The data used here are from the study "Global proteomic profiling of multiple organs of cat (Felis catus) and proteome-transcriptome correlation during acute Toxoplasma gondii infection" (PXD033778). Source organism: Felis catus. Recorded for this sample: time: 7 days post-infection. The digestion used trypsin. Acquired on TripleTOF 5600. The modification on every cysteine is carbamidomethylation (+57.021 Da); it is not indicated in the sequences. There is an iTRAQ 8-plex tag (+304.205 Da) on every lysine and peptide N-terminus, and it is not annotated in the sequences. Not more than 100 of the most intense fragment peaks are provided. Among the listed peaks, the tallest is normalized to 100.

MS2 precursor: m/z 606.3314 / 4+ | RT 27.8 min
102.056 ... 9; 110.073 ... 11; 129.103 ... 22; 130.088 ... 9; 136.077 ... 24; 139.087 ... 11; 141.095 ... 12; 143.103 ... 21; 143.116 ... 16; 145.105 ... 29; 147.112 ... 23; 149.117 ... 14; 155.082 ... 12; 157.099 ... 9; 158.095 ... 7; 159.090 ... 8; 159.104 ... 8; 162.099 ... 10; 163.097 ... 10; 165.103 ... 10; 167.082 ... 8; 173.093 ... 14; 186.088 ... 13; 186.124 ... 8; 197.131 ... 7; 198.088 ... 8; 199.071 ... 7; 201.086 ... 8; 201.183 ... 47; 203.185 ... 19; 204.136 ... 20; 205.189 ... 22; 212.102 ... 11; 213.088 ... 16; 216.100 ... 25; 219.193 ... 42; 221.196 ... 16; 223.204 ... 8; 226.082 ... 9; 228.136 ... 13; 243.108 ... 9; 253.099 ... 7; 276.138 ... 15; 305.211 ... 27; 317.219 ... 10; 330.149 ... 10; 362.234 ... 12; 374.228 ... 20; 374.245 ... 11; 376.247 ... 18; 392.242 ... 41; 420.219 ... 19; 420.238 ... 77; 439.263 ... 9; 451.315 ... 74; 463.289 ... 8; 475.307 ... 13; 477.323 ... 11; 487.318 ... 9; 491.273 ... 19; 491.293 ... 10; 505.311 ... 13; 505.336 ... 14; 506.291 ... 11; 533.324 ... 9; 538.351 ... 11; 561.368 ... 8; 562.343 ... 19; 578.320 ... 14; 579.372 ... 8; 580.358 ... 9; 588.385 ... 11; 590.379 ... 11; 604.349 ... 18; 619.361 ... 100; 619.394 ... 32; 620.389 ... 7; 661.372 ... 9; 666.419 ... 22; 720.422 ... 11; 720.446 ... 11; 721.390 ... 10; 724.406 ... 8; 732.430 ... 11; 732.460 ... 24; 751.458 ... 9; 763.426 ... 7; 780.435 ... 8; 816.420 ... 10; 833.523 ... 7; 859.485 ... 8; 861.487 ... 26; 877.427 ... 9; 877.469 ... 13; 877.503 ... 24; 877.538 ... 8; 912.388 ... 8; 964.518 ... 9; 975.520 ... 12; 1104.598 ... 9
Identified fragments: 451.32: y1+ +K, 579.37: y2+ +Q, 666.42: y3+ +S, 877.50: y5+ +PN, 439.26: y5++, 724.41: y11++, 392.24: b1+ +S, 505.34: b2+ +L, 619.36: b3+ +N, 732.46: b4+ +L, 861.49: b5+ +E, 561.37: y2-H2O+, 562.34: y2-NH3+, 763.43: y4-NH3+, 859.49: y5-H2O+, 487.32: b2-H2O+, 243.11: internal-NAG, 102.06: imm E, 305.21: intact tag
Leading candidate: SLNLENAGINTNPNSQK
How sure: 99%
PTMs: only the fixed ones
Elemental formula: C88[13C]14H172N30[15N]2O35
Monoisotopic mass: 2421.3073 Da
Bond coverage: 10 of 16
Source protein: thioredoxin-disulfide reductase (NADPH) (TXNRD2, A0ABI7ZIH2)
Residues: 326-342
Protein's organism: Felis catus
Neutral mass: 2421.296 Da